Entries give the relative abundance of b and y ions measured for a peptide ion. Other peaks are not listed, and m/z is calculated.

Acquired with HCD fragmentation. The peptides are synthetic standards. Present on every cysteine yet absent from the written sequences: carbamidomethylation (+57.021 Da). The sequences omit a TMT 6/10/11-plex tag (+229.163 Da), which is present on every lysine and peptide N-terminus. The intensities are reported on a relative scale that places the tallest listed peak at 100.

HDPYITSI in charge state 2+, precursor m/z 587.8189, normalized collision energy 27
(132.102, 14) <y1>
(219.134, 68) <y2>
(320.182, 54) <y3>
(367.229, 8) <b1>
(371.690, 94) <b4++>
(428.232, 88) <b5++>
(433.266, 8) <y4>
(478.756, 64) <b6++>
(482.256, 41) <b2>
(693.382, 5) <y6>
(742.372, 81) <b4>
(855.456, 100) <b5>
(956.504, 28) <b6>
(1043.536, 4) <b7>

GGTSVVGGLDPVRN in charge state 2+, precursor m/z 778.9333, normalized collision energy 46
(133.061, 3) <y1>
(287.192, 13) <b1>
(289.162, 9) <y2>
(344.213, 12) <b2>
(388.230, 3) <y3>
(445.261, 21) <b3>
(485.283, 100) <y4>
(532.293, 53) <b4>
(631.361, 33) <b5>
(713.394, 1) <y6>
(730.430, 11) <b6>
(787.451, 7) <b7>
(844.473, 11) <b8>
(957.557, 2) <b9>
(1072.584, 7) <b10>

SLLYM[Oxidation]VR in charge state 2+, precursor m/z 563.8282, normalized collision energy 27
(175.119, 100) <y1>
(274.187, 13) <y2>
(317.202, 34) <b1>
(430.286, 21) <b2>
(543.370, 43) <b3>
(584.286, 10) <y4>
(697.370, 11) <y5>
(706.434, 42) <b4>
(810.454, 12) <y6>
(853.469, 34) <b5>
(952.538, 22) <b6>

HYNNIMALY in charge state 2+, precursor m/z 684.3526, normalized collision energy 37
(182.081, 5) <y1>
(295.165, 5) <y2>
(366.202, 4) <y3>
(367.229, 9) <b1>
(379.693, 100) <b4++>
(436.235, 30) <b5++>
(501.755, 2) <b6++>
(530.292, 7) <b2>
(644.335, 8) <b3>
(758.378, 48) <b4>
(871.462, 19) <b5>
(1002.503, 10) <b6>
(1073.540, 6) <b7>

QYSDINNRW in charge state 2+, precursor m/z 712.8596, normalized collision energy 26
(358.229, 21) <b1>
(521.292, 8) <b2>
(608.324, 4) <b3>
(610.815, 46) <b8++>
(702.368, 96) <y5>
(723.351, 100) <b4>
(836.435, 17) <b5>
(904.427, 8) <y7>
(950.478, 12) <b6>
(1064.521, 8) <b7>
(1067.490, 29) <y8>

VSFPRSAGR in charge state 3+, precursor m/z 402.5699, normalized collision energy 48
(175.119, 59) <y1>
(232.140, 14) <y2>
(273.659, 1) <y5++>
(303.178, 18) <y3>
(322.185, 10) <y6++>
(329.239, 100) <b1>
(390.210, 50) <y4>
(395.720, 3) <y7++>
(408.750, 5) <b5++>
(416.271, 100) <b2>
(439.236, 7) <y8++>
(563.339, 14) <b3>

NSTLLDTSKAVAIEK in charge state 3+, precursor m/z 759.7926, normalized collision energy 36
(344.213, 23) <b1>
(376.276, 41) <y1>
(431.245, 10) <b2>
(505.318, 34) <y2>
(532.293, 22) <b3>
(608.905, 9) <y7++>
(618.402, 26) <y3>
(645.377, 33) <b4>
(652.421, 7) <y8++>
(689.440, 53) <y4>
(702.945, 100) <y9++>
(709.916, 39) <b9++>
(745.435, 78) <b10++>
(758.461, 22) <b5>
(760.458, 62) <y10++>
(788.508, 30) <y5>
(794.969, 50) <b11++>
(817.000, 27) <y11++>
(830.488, 44) <b12++>
(859.545, 38) <y6>
(873.488, 94) <b6>
(887.030, 34) <b13++>
(924.066, 13) <y13++>
(951.551, 32) <b14++>
(967.582, 28) <y14++>
(974.536, 11) <b7>
(1519.910, 11) <y10>
(1588.931, 8) <b11>

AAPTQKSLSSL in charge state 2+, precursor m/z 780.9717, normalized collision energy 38
(219.134, 3) <y2>
(301.207, 98) <b1>
(306.166, 2) <y3>
(372.244, 100) <b2>
(469.297, 3) <b3>
(528.334, 20) <b6++>
(570.345, 6) <b4>
(571.850, 32) <b7++>
(595.353, 4) <y9++>
(628.392, 29) <b8++>
(630.872, 2) <y10++>
(671.908, 25) <b9++>
(698.403, 8) <b5>
(715.424, 17) <b10++>
(863.540, 9) <y6>
(991.599, 4) <y7>
(1092.646, 3) <y8>
(1189.699, 27) <y9>
(1260.736, 11) <y10>

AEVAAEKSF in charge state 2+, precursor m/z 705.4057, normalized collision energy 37
(301.207, 33) <b1>
(430.250, 100) <b2>
(529.318, 63) <b3>
(579.350, 30) <b7++>
(600.355, 68) <b4>
(610.376, 49) <y3>
(622.866, 21) <b8++>
(671.393, 47) <b5>
(739.419, 24) <y4>
(800.435, 63) <b6>
(810.456, 43) <y5>
(881.493, 64) <y6>
(980.561, 39) <y7>
(1109.604, 33) <y8>

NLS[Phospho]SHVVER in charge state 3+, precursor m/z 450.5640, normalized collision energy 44
(175.119, 100) <y1>
(304.162, 17) <y2>
(320.182, 5) <y5++>
(344.213, 64) <b1>
(403.230, 69) <y3>
(457.297, 14) <b2>
(502.298, 74) <y4>
(639.357, 9) <y5>
(726.389, 2) <y6>

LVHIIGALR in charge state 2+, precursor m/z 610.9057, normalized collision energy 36
(175.119, 94) <y1>
(343.254, 100) <b1>
(346.736, 28) <b4++>
(403.279, 8) <b5++>
(416.262, 20) <y4>
(431.789, 57) <b6++>
(442.323, 66) <b2>
(467.308, 48) <b7++>
(529.346, 31) <y5>
(579.382, 98) <b3>
(642.430, 39) <y6>
(692.466, 41) <b4>
(779.489, 94) <y7>
(805.550, 24) <b5>
(862.571, 19) <b6>
(878.557, 91) <y8>
(933.608, 23) <b7>
(1046.692, 19) <b8>